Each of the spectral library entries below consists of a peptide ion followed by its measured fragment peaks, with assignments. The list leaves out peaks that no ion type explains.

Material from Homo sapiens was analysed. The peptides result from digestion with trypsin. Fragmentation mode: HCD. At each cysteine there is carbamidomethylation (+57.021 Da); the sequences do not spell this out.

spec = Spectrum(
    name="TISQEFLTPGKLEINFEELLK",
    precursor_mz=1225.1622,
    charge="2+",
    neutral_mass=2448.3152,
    mz_array=np.array([129.102, 147.112, 187.143, 215.139, 216.097, 260.197, 345.139, 373.280, 430.227, 492.207, 502.320, 541.259, 559.270, 631.367, 638.386, 678.346, 688.325, 706.336, 765.429, 778.430, 801.407, 819.419, 892.474, 902.460, 920.472, 946.027, 1005.564, 1030.505, 1039.031, 1039.529, 1087.072, 1118.099, 1134.608, 1216.165, 1216.657, 1247.696, 1432.803, 1444.760, 1512.841, 1529.852, 1630.902, 1743.969, 1891.061]),
    intensity_array=np.array([4, 6, 10, 9, 10, 10, 15, 11, 5, 8, 10, 13, 14, 5, 6, 4, 22, 14, 7, 4, 11, 6, 13, 15, 10, 7, 5, 4, 4, 6, 6, 15, 8, 10, 17, 9, 6, 4, 6, 100, 31, 12, 8]),
    ion=["y1-H2O", "y1", "a2", "b2", "internal SQ", "y2", "internal SQE", "y3", "b4", "internal SQEF", "y4", "b5-H2O", "b5", "y5", "internal PGKLEI", "a6", "b6-H2O", "b6", "y13^2", "y6", "b7-H2O", "b7", "y7", "b8-H2O", "b8", "y16^2", "y8", "b18-NH3^2", "b18^2", "b18^2 iso1", "b19-NH3^2", "y19^2", "y9", "prec-H2O^2", "prec-NH3^2", "y10", "y12", "b13", "y13-NH3", "y13", "y14", "y15", "y16"]
)
Confidence: 0.99

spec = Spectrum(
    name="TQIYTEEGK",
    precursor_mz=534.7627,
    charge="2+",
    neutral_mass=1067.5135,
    mz_array=np.array([129.102, 130.086, 136.076, 147.113, 186.124, 202.118, 203.102, 204.134, 212.103, 213.087, 230.113, 231.097, 237.123, 241.081, 247.107, 249.159, 259.092, 265.118, 277.155, 315.166, 316.113, 326.171, 333.176, 343.197, 360.140, 360.191, 363.670, 376.149, 378.202, 394.162, 417.160, 444.210, 462.218, 475.235, 489.235, 523.202, 545.260, 563.267, 708.314, 726.329, 821.405, 839.413, 950.443]),
    intensity_array=np.array([8, 3, 17, 4, 5, 6, 2, 22, 10, 6, 100, 6, 8, 2, 4, 5, 2, 7, 4, 17, 2, 2, 21, 8, 7, 2, 2, 5, 3, 3, 2, 9, 13, 7, 3, 4, 3, 33, 5, 58, 5, 71, 9]),
    ion=["y1-H2O", "y1-NH3", "immonium Y", "y1", "y2-H2O", "a2", "internal TE-CO", "y2", "b2-H2O", "b2-NH3", "b2", "internal TE", "internal YT-CO", "internal EE-H2O", "internal YT-H2O", "internal IY-CO", "internal EE", "internal YT", "internal IY", "y3-H2O", "internal EEG", "b3-NH3", "y3", "b3", "internal TEE", "internal IYT-H2O", "y6^2", "internal YTE-H2O", "internal IYT", "internal YTE", "internal TEEG", "y4-H2O", "y4", "y8-H2O^2", "b4-NH3", "internal YTEE", "y5-H2O", "y5", "y6-H2O", "y6", "y7-H2O", "y7", "y8-NH3"]
)
Confidence: 0.99

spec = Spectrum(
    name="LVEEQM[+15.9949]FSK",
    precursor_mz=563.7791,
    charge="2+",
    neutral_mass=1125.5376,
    mz_array=np.array([120.082, 129.103, 130.087, 147.113, 185.166, 201.124, 213.160, 229.119, 234.146, 381.214, 464.253, 507.235, 528.252, 592.312, 638.298, 639.285, 656.309, 721.356, 767.344, 785.356, 850.397, 896.379, 914.396, 949.460, 1013.470]),
    intensity_array=np.array([5, 4, 2, 5, 100, 3, 24, 3, 10, 12, 8, 6, 10, 4, 3, 6, 5, 12, 4, 12, 40, 8, 36, 5, 4]),
    ion=["immonium F", "y1-H2O", "y1-NH3", "y1", "a2", "internal VE-CO", "b2", "internal VE", "y2", "y3", "y4-CH4SO", "y8^2", "y4", "y5-CH4SO", "y5-H2O", "y5-NH3", "y5", "y6-CH4SO", "y6-H2O", "y6", "y7-CH4SO", "y7-H2O", "y7", "y8-CH4SO", "y8"]
)
Confidence: 0.99